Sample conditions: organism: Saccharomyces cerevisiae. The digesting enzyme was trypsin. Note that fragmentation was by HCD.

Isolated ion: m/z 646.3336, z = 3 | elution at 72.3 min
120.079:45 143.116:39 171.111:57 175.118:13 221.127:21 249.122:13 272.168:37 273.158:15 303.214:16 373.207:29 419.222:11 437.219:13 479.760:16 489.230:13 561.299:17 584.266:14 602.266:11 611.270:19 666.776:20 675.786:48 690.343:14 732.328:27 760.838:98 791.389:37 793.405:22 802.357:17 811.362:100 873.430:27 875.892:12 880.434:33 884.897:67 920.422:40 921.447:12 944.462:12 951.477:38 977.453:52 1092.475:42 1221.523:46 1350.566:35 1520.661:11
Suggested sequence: KGSKEDN(deam)LIASGYLSPEK, 0.75; alternatively other, 0.25
Precursor neutral mass: 1935.979 Da
Ion assignments:
| m/z | ion |
|---|---|
| 373.207 | y3 +PEK |
| 793.405 | y7 |
| 880.434 | y8 +S |
| 951.477 | y9 +A |
| 273.158 | b3 +KGS |
| 873.430 | b8 |
| 437.219 | b8^2 |